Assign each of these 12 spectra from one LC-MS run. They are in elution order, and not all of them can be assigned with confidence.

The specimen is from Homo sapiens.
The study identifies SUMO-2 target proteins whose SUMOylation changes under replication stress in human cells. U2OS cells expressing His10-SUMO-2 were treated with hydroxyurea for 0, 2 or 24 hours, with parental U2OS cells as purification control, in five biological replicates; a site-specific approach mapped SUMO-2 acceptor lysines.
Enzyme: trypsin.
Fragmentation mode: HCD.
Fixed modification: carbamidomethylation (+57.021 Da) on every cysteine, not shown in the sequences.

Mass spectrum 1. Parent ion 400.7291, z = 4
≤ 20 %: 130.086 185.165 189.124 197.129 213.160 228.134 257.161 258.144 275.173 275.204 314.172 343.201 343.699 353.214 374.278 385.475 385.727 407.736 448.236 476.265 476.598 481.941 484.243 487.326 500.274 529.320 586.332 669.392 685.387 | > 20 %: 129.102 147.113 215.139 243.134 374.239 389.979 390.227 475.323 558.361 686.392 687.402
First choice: [Carbamyl]-IKEEPKEEVTVKK
Est. probability: 0.99
Peak assignments:
* 129.102 = a1
* 130.086 = y1-NH3
* 147.113 = y1
* 275.204 = y2
* 353.214 = y9^3+
* 374.278 = y3
* 407.736 = y7-H2O^2+
* 475.323 = y4
* 481.941 = y12^3+
* 484.243 = int KEEP
* 529.320 = y9^2+

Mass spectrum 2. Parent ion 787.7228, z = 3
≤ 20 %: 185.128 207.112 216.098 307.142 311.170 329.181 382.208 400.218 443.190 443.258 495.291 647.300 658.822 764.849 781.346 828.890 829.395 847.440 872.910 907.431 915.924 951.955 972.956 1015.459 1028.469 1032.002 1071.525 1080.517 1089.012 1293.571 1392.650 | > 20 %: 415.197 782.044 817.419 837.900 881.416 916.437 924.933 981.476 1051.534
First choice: ALNTLSSPGQSSFSHGTRNNSAK
Est. probability: 0.90
Peak assignments:
* 185.128 = b2
* 216.098 = int NT
* 311.170 = int LNT-H2O
* 329.181 = int LNT
* 382.208 = b4-H2O
* 400.218 = b4
* 495.291 = b5-H2O
* 782.044 = p-NH3^3+
* 828.890 = y16-H2O^2+
* 829.395 = y16-NH3^2+
* 837.900 = y16^2+
* 847.440 = y8
* 872.910 = y17-NH3^2+
* 881.416 = y17^2+
* 915.924 = y18-H2O^2+
* 924.933 = y18^2+
* 972.956 = y19-NH3^2+
* 981.476 = y19^2+
* 1032.002 = y20^2+
* 1071.525 = y10
* 1080.517 = y21-NH3^2+
* 1089.012 = y21^2+
* 1392.650 = y13

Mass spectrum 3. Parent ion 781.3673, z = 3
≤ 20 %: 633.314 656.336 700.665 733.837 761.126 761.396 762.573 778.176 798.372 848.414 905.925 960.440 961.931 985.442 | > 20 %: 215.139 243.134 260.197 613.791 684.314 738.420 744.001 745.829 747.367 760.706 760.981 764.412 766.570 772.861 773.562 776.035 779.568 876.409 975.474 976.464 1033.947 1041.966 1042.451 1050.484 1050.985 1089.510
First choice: IEYQNHLSMHNVENSNGDIK
Est. probability: 0.90
Peak assignments:
* 215.139 = a2
* 243.134 = b2
* 260.197 = y2
* 613.791 = y11^2+
* 633.314 = y6
* 684.314 = b11^2+
* 733.837 = b12^2+
* 747.367 = y7
* 798.372 = b13^2+
* 876.409 = y8
* 960.440 = y17-NH3^2+
* 975.474 = y9
* 1041.966 = b18^2+
* 1050.484 = y18^2+
* 1050.985 = y18^2+ iso1
* 1089.510 = y10

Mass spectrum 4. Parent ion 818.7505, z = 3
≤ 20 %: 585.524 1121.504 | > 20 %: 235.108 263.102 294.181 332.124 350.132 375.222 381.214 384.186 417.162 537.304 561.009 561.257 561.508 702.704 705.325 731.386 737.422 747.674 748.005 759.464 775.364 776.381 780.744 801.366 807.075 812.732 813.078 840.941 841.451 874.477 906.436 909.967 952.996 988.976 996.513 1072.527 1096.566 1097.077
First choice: DFSLSSHHQRGQSLHTVGVSFK
Est. probability: 0.90
Peak assignments:
* 235.108 = a2
* 263.102 = b2
* 294.181 = y2
* 332.124 = b3-H2O
* 350.132 = b3
* 381.214 = y3
* 537.304 = y5
* 731.386 = y20^3+
* 737.422 = y7
* 813.078 = p-NH3^3+
* 840.941 = y15^2+
* 874.477 = y8
* 952.996 = y17^2+
* 996.513 = y18^2+
* 1072.527 = b20-NH3^2+
* 1096.566 = y20^2+
* 1097.077 = y20^2+ iso1

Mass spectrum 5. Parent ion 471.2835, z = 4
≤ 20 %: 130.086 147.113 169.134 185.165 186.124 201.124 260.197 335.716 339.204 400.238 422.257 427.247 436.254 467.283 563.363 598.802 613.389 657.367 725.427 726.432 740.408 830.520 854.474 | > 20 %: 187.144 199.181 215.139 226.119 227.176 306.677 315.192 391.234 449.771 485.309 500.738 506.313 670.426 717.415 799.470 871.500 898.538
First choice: [Carbamyl]-KRESLTLIVEGKPQIK
Est. probability: 0.99
Peak assignments:
* 130.086 = y1-NH3
* 147.113 = y1
* 186.124 = int GK
* 187.144 = int LT-CO
* 199.181 = int LI-CO
* 201.124 = int SL
* 215.139 = int LT
* 226.119 = int PQ
* 227.176 = int LI
* 260.197 = y2
* 335.716 = y6^2+
* 339.204 = int PQI
* 391.234 = y7-H2O^2+
* 400.238 = y7^2+
* 427.247 = b7-H2O^2+
* 436.254 = b7^2+
* 449.771 = y8^2+
* 485.309 = y4
* 506.313 = y9^2+
* 657.367 = b5
* 670.426 = y6
* 740.408 = b6-H2O
* 799.470 = y7
* 854.474 = b7-NH3
* 871.500 = b7
* 898.538 = y8

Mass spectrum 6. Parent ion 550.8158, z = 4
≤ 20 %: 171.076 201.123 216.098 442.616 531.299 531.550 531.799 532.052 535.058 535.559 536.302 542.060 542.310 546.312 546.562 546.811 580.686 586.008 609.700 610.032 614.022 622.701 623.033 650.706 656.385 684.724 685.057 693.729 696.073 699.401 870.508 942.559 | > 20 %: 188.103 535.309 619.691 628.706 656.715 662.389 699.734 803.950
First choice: NTTGSTIAEIRRLRIEIEK
Est. probability: 0.90
Peak assignments:
* 188.103 = a2
* 216.098 = b2
* 442.616 = y10^3+
* 546.312 = p-H2O^4+
* 546.562 = p-NH3^4+
* 546.811 = p-NH3^4+ iso1
* 580.686 = y14^3+
* 609.700 = y15^3+
* 610.032 = y15^3+ iso1
* 628.706 = y16^3+
* 662.389 = y17^3+
* 696.073 = y18^3+
* 942.559 = y16^2+

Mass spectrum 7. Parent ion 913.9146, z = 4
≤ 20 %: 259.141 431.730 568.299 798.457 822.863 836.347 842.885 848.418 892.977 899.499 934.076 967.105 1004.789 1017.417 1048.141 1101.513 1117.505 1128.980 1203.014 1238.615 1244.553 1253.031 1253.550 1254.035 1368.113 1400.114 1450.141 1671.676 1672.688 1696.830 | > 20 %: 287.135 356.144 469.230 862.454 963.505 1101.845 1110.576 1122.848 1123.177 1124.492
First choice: TGQPEELVSCSDCGRSGHPSCLQFTPVM[Oxidation]MAAVK
Est. probability: 0.30
Also possible: TGQPEELVSCSDCGRSGHPSCLQFTPVMM[Oxidation]AAVK - 0.30; something else - 0.40
Same sequence; the site is what is uncertain.
Peak assignments for the leading candidate:
* 259.141 = a3
* 287.135 = b3
* 356.144 = int PEE
* 431.730 = y8^2+
* 469.230 = int PEEL
* 568.299 = int PEELV
* 798.457 = y8-CH4SO
* 848.418 = y15^2+
* 862.454 = y8
* 899.499 = y9-CH4SO
* 963.505 = y9
* 1110.576 = y10
* 1122.848 = y30^3+
* 1123.177 = y30^3+ iso1
* 1238.615 = y11
* 1368.113 = y25-CH4SO^2+
* 1400.114 = y25^2+

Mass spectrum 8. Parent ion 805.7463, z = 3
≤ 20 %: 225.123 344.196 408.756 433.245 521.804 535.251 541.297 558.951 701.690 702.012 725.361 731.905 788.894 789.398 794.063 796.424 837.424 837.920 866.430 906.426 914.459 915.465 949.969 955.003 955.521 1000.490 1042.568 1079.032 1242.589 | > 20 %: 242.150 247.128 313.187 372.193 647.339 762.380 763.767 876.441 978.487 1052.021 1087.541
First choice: LQAFGFCEYKEPESTLRALR
Est. probability: 0.90
Peak assignments:
* 225.123 = b2-NH3
* 242.150 = b2
* 313.187 = b3
* 408.756 = y7^2+
* 521.804 = y9^2+
* 725.361 = y18^3+
* 731.905 = y12^2+
* 796.424 = y13^2+
* 876.441 = y14^2+
* 949.969 = y15^2+
* 978.487 = y16^2+
* 1052.021 = y17^2+
* 1079.032 = y18-NH3^2+
* 1087.541 = y18^2+

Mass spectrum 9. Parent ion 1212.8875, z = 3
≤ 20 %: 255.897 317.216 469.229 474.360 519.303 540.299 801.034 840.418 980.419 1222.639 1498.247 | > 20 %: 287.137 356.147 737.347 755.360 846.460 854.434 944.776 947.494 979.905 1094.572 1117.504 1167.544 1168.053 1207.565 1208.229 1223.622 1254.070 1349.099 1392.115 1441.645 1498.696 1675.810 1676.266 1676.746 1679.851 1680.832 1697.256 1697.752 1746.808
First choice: TGQPEELVSCSDCGRSGHPSCLQFTPVMMAAVK
Est. probability: 0.90
Peak assignments:
* 287.137 = b3
* 317.216 = y3
* 356.147 = int PEE
* 469.229 = int PEEL
* 519.303 = y5
* 737.347 = b7-H2O
* 755.360 = b7
* 840.418 = y15^2+
* 846.460 = y8
* 854.434 = b8
* 947.494 = y9
* 1094.572 = y10
* 1117.504 = y30^3+
* 1167.544 = y21^2+
* 1168.053 = y21^2+ iso1
* 1222.639 = y11
* 1392.115 = y25^2+
* 1441.645 = y26^2+
* 1679.851 = y15

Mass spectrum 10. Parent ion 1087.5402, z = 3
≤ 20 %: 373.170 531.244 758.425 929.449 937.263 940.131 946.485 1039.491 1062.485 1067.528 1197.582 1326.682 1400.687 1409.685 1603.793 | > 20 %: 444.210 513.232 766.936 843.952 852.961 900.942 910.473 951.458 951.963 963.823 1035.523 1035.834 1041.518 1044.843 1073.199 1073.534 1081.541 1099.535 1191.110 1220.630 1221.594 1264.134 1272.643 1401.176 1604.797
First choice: [Carbamyl]-LTDASWYTVVFDDGDERTLRRTSLCLK
Est. probability: 0.90
Peak assignments:
* 373.170 = b3
* 444.210 = b4
* 513.232 = b5-H2O
* 531.244 = b5
* 758.425 = y12-NH3^2+
* 766.936 = y12^2+
* 843.952 = y14-H2O^2+
* 852.961 = y14^2+
* 910.473 = y15^2+
* 1041.518 = y17^2+
* 1062.485 = b9-H2O
* 1081.541 = p-H2O^3+
* 1191.110 = y20^2+
* 1264.134 = y21-NH3^2+
* 1272.643 = y21^2+
* 1400.687 = y23-NH3^2+

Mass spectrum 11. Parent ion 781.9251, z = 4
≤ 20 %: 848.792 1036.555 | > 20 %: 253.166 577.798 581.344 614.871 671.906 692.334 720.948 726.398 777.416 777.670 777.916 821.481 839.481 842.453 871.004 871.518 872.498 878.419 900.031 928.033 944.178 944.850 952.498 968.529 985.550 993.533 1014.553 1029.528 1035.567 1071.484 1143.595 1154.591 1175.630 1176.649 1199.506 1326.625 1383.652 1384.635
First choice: LRPVDQLRHLLVSNVGGDGEEIERFFK via the M+1 peak
Est. probability: 0.90
Peak assignments:
* 253.166 = b2-NH3
* 577.798 = y9^2+
* 581.344 = b5
* 614.871 = b10^2+
* 692.334 = y12^2+
* 720.948 = b12^2+
* 726.398 = y5
* 777.416 = p-NH3^4+
* 777.670 = p-NH3^4+ iso1
* 777.916 = p-NH3^4+ iso2
* 821.481 = b14^2+
* 839.481 = y6
* 871.004 = b15^2+
* 928.033 = b17^2+
* 944.178 = b25^3+
* 968.529 = y7
* 985.550 = b18^2+
* 1154.591 = y9
* 1326.625 = y11
* 1383.652 = y12

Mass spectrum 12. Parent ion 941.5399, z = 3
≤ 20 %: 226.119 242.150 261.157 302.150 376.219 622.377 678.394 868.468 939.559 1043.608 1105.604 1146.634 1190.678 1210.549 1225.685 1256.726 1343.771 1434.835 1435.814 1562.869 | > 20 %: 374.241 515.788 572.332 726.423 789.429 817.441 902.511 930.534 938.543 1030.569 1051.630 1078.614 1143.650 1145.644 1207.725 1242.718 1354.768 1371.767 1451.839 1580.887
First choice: N[Deamidated]LRYQLLQLVEPFGVISNHLILNK
Est. probability: 0.55
Also possible: NLRYQ[Deamidated]LLQLVEPFGVISNHLILNK - 0.40
Same sequence; the site is what is uncertain.
Peak assignments for the leading candidate:
* 242.150 = int QL
* 261.157 = y2
* 302.150 = int PFG
* 374.241 = y3
* 515.788 = b8^2+
* 572.332 = b9^2+
* 726.423 = y13^2+
* 789.429 = b6
* 902.511 = b7
* 938.543 = y8
* 1030.569 = b8
* 1051.630 = y9
* 1143.650 = b9
* 1190.678 = y11-NH3
* 1207.725 = y11
* 1225.685 = b10-NH3
* 1242.718 = b10
* 1343.771 = a11
* 1354.768 = y12
* 1371.767 = b11
* 1451.839 = y13
* 1562.869 = y14-H2O
* 1580.887 = y14